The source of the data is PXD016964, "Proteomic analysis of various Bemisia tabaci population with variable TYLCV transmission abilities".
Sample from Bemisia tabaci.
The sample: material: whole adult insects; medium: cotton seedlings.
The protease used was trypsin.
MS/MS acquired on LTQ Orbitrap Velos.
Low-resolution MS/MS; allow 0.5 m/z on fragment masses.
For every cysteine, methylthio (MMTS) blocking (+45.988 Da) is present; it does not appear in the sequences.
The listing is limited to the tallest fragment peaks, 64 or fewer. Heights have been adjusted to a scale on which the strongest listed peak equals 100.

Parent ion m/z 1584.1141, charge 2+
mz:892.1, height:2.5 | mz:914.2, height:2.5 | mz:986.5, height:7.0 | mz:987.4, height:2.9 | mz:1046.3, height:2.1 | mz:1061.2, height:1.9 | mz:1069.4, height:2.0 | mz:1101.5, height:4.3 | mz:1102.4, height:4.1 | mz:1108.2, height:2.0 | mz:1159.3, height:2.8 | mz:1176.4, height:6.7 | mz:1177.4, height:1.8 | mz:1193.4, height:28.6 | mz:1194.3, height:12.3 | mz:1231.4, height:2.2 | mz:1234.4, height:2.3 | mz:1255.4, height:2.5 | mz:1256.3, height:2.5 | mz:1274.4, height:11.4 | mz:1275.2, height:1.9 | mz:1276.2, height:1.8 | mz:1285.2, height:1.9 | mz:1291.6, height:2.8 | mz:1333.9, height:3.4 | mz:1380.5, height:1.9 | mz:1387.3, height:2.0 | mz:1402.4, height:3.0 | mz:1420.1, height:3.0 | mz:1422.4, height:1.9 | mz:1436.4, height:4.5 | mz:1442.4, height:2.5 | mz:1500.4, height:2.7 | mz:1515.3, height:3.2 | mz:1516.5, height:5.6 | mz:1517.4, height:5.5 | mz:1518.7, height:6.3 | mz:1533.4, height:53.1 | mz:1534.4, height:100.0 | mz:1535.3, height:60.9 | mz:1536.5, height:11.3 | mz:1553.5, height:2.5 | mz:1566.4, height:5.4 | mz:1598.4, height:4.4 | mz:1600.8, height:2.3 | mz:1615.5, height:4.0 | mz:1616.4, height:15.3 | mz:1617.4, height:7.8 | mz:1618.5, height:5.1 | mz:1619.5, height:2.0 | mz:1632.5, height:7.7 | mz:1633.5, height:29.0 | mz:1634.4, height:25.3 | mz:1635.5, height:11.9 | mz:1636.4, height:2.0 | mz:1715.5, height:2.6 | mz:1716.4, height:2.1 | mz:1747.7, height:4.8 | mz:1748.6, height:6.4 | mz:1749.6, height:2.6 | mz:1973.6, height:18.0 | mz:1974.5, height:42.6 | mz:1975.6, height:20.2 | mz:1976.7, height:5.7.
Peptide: IGDTDGAGNCEDPEDVPGCEDYYGDLDLK [0.90]
PTMs: only the fixed ones
Calculated monoisotopic mass: 3166.2035 Da
Precursor mass error: +3.2 ppm
Protein's organism: Bemisia tabaci
Neutral mass: 3166.214 Da
Stretches of unproven order: I1-D12, P13-E14, G18-K29
Peak annotations: 1061.2 [b_11-H2O], 1274.4 [b_13-NH3], 1275.2 [b_13-NH3 isotope], 1402.4 [b_14-H2O], 1436.4 [y_12], 1516.5 [y_13-NH3], 1533.4 [y_13], 1615.5 [y_14-NH3], 1616.4 [b_16-H2O], 1632.5 [y_14], 1747.7 [y_15], 1748.6 [y_15 isotope], 1973.6 [y_17]